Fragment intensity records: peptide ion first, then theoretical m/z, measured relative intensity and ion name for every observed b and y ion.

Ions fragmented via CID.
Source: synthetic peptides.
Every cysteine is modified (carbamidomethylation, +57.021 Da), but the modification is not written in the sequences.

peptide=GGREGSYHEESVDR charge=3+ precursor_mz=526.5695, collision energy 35
175.119=18.99% (y1)
229.111=1.00% (b5^2)
238.627=1.00% (y4^2)
271.151=1.00% (b3)
272.627=2.00% (b6^2)
290.146=5.00% (y2)
354.159=1.00% (b7^2)
389.214=9.00% (y3)
400.194=17.00% (b4)
422.688=83.01% (b8^2)
436.199=64.99% (y7^2)
457.215=4.00% (b5)
476.246=38.99% (y4)
487.210=58.98% (b9^2)
517.731=33.01% (y8^2)
544.247=15.00% (b6)
551.731=34.01% (b10^2)
561.247=2.00% (y9^2)
589.757=13.00% (y10^2)
595.247=18.99% (b11^2)
605.289=60.99% (y5)
644.781=5.00% (b12^2)
654.279=1.00% (y11^2)
702.295=93.99% (b13^2)
707.311=100.00% (b7)
734.332=100.00% (y6)
760.840=4.00% (y13^2)
844.370=9.00% (b8)
871.390=11.00% (y7)
973.412=2.00% (b9)

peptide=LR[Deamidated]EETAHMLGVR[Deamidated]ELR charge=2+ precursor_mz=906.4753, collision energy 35
288.203=24.00% (y2)
400.219=6.00% (b3)
417.246=33.01% (y3)
487.776=1.00% (y8^2)
529.262=2.00% (b4)
541.769=2.00% (b9^2)
574.331=30.00% (y4)
619.814=3.00% (b11^2)
630.309=4.00% (b5)
642.348=3.00% (y11^2)
673.399=16.00% (y5)
698.356=1.00% (b12^2)
701.346=9.00% (b6)
706.869=6.00% (y12^2)
730.421=70.02% (y6)
762.877=37.01% (b13^2)
771.391=100.00% (y13^2)
819.419=5.00% (b14^2)
838.405=27.00% (b7)
843.505=60.01% (y7)
849.933=9.00% (y14^2)
969.446=25.00% (b8)
974.545=42.99% (y8)
1082.530=37.01% (b9)
1111.604=81.98% (y9)
1139.551=13.00% (b10)
1182.641=28.00% (y10)
1238.620=21.00% (b11)
1283.689=26.00% (y11)
1395.705=10.00% (b12)
1412.731=13.00% (y12)
1524.748=22.00% (b13)
1541.774=23.00% (y13)
1637.832=5.00% (b14)

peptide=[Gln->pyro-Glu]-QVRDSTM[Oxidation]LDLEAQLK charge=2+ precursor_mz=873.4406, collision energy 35
260.197=4.00% (y2)
367.209=4.00% (b3)
388.255=5.00% (y3)
459.293=30.00% (y4)
465.721=4.00% (b8^2)
482.236=23.00% (b4)
523.235=9.00% (b9^2)
538.786=3.00% (y9^2)
569.268=1.00% (b5)
579.777=10.00% (b10^2)
588.335=9.00% (y5)
589.310=4.00% (y10^2)
644.298=6.00% (b11^2)
670.315=11.00% (b6)
679.816=12.00% (b12^2)
690.340=3.00% (y12^2)
701.419=74.02% (y6)
743.846=3.00% (b13^2)
768.390=7.00% (y13^2)
800.388=27.00% (b14^2)
816.446=18.01% (y7)
817.351=14.00% (b7)
817.925=5.00% (y14^2)
929.530=6.00% (y8)
930.435=18.99% (b8)
1045.462=100.00% (b9)
1158.546=29.00% (b10)
1177.613=3.00% (y10)
1264.645=16.00% (y11)
1287.589=38.99% (b11)
1358.626=21.00% (b12)
1379.672=5.00% (y12)
1486.684=43.99% (b13)
1535.773=9.00% (y13)
1599.768=22.00% (b14)